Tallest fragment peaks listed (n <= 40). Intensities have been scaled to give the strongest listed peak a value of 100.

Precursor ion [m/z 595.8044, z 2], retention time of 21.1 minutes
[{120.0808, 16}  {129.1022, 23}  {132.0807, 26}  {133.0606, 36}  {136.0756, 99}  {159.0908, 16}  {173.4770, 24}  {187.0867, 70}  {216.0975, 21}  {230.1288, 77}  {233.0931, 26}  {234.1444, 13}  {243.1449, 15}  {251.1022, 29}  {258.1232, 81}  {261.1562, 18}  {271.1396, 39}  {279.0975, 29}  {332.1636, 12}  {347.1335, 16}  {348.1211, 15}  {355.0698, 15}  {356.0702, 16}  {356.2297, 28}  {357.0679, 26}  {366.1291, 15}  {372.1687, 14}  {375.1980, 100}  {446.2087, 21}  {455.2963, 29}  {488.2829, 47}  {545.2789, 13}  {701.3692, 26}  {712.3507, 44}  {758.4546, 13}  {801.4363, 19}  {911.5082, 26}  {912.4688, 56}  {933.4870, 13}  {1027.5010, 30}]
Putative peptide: AWNTMVLK(gg)N
Assignment confidence: high, 99%
Modifications: a diglycine remnant of ubiquitin on K8; Molecular formula: C52H83N15O15S; Calculated monoisotopic mass: 1189.5914 Da; Cleavages seen: 5 of 8; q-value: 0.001; Protein: Glycogen phosphorylase, liver form (Pygl, Q9ET01); Species: Mus musculus; Specificity: one end was not made by the enzyme
Marked peaks:
[{120.0808, 16}(?)  {129.1022, 23}(?)  {132.0807, 26}(?)  {133.0606, 36}(y1+)  {136.0756, 99}(?)  {159.0908, 16}(W immonium)  {173.4770, 24}(?)  {187.0867, 70}(?)  {216.0975, 21}(?)  {230.1288, 77}(a2+)  {233.0931, 26}(?)  {234.1444, 13}(?)  {243.1449, 15}(?)  {251.1022, 29}(?)  {258.1232, 81}(b2+)  {261.1562, 18}(?)  {271.1396, 39}(?)  {279.0975, 29}(?)  {332.1636, 12}(internal-TMV)  {347.1335, 16}(?)  {348.1211, 15}(?)  {355.0698, 15}(?)  {356.0702, 16}(?)  {356.2297, 28}(?)  {357.0679, 26}(?)  {366.1291, 15}(?)  {372.1687, 14}(b3+)  {375.1980, 100}(y2+)  {446.2087, 21}(internal-NTMV)  {455.2963, 29}(internal-VLK(gg))  {488.2829, 47}(y3+)  {545.2789, 13}(?)  {701.3692, 26}(y5-NH3+)  {712.3507, 44}(?)  {758.4546, 13}(?)  {801.4363, 19}(y6-H2O+)  {911.5082, 26}(?)  {912.4688, 56}(?)  {933.4870, 13}(y7+)  {1027.5010, 30}(?)]

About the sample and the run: The sample was prepared from Mus musculus. Digestion protease: trypsin. Fragmentation by HCD; spectra measured on Orbitrap Fusion.